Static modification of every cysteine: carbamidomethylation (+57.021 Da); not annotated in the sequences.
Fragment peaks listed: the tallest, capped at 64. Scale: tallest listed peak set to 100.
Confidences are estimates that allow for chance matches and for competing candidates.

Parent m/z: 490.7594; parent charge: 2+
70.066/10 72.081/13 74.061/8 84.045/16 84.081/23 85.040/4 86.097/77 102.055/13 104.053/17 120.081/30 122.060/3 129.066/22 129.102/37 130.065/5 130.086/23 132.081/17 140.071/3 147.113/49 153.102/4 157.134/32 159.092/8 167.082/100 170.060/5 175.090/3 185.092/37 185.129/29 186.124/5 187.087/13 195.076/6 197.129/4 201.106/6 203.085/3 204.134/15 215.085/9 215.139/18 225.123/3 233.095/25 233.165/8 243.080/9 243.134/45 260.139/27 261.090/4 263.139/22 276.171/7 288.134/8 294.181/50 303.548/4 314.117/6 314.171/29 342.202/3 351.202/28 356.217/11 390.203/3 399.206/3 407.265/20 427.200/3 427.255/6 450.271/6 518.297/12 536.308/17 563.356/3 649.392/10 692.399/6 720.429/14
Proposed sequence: EMALELFK - near certain, 99%
Modified residues: none; Elemental formula: C45H73N9O13S; Monoisotopic mass: 979.5049 Da; Precursor mass error: -0.6 ppm; Matched intensity: 48%; Bond coverage: 6 of 7; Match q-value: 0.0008; Precursor neutral mass: 979.504 Da; Order not fixed by the main ion series: E1-M2
Matched peaks:
* 84.045 = imm(E-H2O)
* 84.081 = imm(K-NH3)
* 86.097 = imm(L/I)
* 102.055 = a(1)+
* 104.053 = imm(M)
* 120.081 = imm(F)
* 129.102 = y(1)-H2O+
* 130.086 = y(1)-NH3+
* 147.113 = y(1)+
* 233.095 = a(2)+
* 243.080 = b(2)-H2O+
* 261.090 = b(2)+
* 276.171 = y(2)-H2O+
* 294.181 = y(2)+
* 314.117 = b(3)-H2O+
* 314.171 = int. ALE
* 356.217 = int. LEL
* 390.203 = int. ELF
* 407.265 = y(3)+
* 427.200 = b(4)-H2O+
* 427.255 = int. ALEL
* 518.297 = y(4)-H2O+
* 536.308 = y(4)+
* 649.392 = y(5)+
* 720.429 = y(6)+

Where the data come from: Derived from Staphylococcus aureus. Sample details: strain: SA191REV (sequence type 239); material: cells; medium: LB. The digestion used trypsin. The mass spectrometer was Q Exactive HF.